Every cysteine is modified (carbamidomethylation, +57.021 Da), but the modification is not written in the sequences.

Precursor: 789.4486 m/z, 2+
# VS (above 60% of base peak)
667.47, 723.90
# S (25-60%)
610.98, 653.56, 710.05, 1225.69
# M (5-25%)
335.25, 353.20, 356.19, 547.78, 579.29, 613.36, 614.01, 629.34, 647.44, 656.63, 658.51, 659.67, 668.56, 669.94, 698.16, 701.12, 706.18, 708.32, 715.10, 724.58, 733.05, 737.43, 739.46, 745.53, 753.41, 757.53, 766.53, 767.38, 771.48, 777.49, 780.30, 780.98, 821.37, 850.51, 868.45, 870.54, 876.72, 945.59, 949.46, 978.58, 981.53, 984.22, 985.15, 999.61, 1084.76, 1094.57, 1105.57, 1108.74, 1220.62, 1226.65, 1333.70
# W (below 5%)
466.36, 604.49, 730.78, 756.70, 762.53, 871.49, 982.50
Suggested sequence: (-17.03)-QKLPEEIQRDILL, secure, 99%
Modifications: cyclisation to pyroglutamate on the N-terminus
Formula: C71H120N18O22
Precursor error: +0.1 ppm
Intensity explained: 56%
Backbone bonds with an ion: 10 of 12
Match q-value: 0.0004
Observed mass: 1576.883 Da
Fragment annotation: 667.47 (b11(2+)) | 723.90 (b12(2+)) | 610.98 (b10(2+)) | 1225.69 (y10) | 870.54 (y7) | 757.53 (y6) | 981.53 (y8-H2O) | 1333.70 (b11) | 780.30 (p-H2O(2+)) | 353.20 (b3) | 1226.65 (y10 M+1) | 1220.62 (b10) | 613.36 (y10(2+)) | 669.94 (y11(2+)) | 629.34 (y5) | 999.61 (y8) | 708.32 (b6) | 821.37 (b7) | 739.46 (y6-H2O) | 335.25 (b3-H2O) | 579.29 (b5) | 949.46 (b8) | 1105.57 (b9) | 871.49 (y7 M+1)

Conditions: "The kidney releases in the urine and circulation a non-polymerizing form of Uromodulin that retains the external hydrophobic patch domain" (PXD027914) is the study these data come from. The material is from Homo sapiens. Sample details: method: Orbitrap Fusion Lumos, chymotrypsin digest, CID. Cleaved with chymotrypsin. Peptide fragmentation: CID. Fragment m/z values are accurate only to about 0.5.